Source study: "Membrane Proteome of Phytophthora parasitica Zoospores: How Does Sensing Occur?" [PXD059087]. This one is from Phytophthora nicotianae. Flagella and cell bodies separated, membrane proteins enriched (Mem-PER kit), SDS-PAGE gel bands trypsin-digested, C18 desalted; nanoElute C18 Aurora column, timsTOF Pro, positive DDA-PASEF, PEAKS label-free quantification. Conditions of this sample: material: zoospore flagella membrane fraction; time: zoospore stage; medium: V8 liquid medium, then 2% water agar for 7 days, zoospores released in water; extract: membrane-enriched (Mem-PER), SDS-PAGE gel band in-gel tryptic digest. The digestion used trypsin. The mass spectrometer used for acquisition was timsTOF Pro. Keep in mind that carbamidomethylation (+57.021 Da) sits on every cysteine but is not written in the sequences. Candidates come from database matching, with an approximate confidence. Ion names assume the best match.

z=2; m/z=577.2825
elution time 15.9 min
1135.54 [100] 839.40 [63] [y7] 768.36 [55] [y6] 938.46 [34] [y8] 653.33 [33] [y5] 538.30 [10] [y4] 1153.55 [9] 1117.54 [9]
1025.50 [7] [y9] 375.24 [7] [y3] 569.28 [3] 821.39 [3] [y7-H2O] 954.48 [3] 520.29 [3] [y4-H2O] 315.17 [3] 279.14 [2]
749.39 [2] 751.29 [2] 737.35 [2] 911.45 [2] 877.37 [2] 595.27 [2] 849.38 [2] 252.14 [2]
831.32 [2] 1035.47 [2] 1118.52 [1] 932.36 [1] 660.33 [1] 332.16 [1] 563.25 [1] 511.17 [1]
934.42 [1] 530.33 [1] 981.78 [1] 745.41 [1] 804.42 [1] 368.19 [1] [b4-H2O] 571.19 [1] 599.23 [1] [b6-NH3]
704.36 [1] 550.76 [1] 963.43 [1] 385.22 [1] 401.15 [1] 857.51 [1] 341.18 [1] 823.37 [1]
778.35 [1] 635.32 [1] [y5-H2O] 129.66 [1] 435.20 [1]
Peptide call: QSVADDYSLR
Certainty: secure
Precursor error: +8.1 ppm
Intensity explained: 55%